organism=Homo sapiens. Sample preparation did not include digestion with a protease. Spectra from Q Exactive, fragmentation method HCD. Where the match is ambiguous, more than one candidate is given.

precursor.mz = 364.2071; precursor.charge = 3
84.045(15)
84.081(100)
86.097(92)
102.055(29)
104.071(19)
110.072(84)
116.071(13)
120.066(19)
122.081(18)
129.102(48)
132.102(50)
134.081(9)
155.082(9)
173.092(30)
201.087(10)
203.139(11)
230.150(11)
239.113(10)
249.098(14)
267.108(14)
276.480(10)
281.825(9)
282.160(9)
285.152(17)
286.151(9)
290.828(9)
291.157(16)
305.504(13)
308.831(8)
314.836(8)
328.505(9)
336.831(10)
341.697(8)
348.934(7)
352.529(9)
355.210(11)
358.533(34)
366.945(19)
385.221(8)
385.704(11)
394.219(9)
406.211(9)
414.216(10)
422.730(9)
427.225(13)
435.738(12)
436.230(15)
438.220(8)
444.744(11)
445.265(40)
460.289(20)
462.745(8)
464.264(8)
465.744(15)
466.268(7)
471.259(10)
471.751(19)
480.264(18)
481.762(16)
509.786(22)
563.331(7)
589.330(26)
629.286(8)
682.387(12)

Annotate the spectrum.
132.102 -> y1 +L, 203.139 -> y2 +A, 481.762 -> y8^2+, 394.219 -> b6^2+, 444.744 -> b7^2+ +T, 480.264 -> b8^2+ +A, 385.704 -> b6-17^2+, 435.738 -> b7-18^2+, 436.230 -> b7-17^2+, 471.259 -> b8-18^2+, 471.751 -> b8-17^2+, 230.150 -> a2, 358.533 -> parent-17^3+, 84.045 -> imm. E-18, 84.081 -> imm. K-17, 86.097 -> imm. L/I, 102.055 -> imm. E, 110.072 -> imm. H

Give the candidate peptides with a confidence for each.
KEVHRHTAL
Chance of being right: 95%

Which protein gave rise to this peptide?
WD repeat-containing protein 7 (WDR7, Q9Y4E6), residues 1276 to 1284.

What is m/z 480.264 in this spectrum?
Peak at m/z 480.264, assigned b8^2+: the first 8 residues (KEVHRHTA), charge 2+.